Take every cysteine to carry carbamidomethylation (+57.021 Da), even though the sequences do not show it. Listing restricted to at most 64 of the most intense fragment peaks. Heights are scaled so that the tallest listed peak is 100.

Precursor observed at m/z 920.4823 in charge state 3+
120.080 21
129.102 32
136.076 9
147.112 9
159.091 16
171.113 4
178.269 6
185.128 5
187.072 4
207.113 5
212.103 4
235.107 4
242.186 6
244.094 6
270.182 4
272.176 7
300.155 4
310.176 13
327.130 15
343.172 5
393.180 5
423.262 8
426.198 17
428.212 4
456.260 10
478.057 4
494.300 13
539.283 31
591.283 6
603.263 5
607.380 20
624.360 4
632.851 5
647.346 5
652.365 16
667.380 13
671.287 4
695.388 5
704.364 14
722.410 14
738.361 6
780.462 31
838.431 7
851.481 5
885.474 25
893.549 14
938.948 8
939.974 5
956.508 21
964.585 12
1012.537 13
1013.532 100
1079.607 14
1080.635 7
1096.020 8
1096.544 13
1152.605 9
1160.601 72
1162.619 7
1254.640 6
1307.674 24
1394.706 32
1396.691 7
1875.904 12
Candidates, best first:
- LKPNDVIIADQGTSFFGAYDLALYK 99%
PTMs: none
Formula: C129H195N29O38
Error: +1.2 ppm
Bonds covered: 19 of 24
Measured neutral mass: 2758.425 Da
Identified fragments:
mz,ion
147.112,y1
310.176,y2
423.262,y3
494.300,y4
607.380,y5
722.410,y6
885.474,y7
956.508,y8
1013.532,y9
1160.601,y10
1307.674,y11
1394.706,y12
242.186,b2
667.380,b6
780.462,b7
893.549,b8
964.585,b9
1079.607,b10
632.851,b12²⁺
129.102,y1-H2O
185.128,int(IA)
187.072,int(AD)
207.113,int(SF-CO)
212.103,int(PN)
235.107,int(SF)
244.094,int(DQ)
300.155,int(IAD)
327.130,int(PND)
393.180,int(GTSF)
426.198,int(PNDV)
428.212,int(IADQ)
539.283,int(PNDVI)
652.365,int(PNDVII)
120.080,immonium F
136.076,immonium Y

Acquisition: The biological material was derived from Staphylococcus aureus. The digesting enzyme was trypsin. Note that the instrument was Orbitrap Fusion Lumos.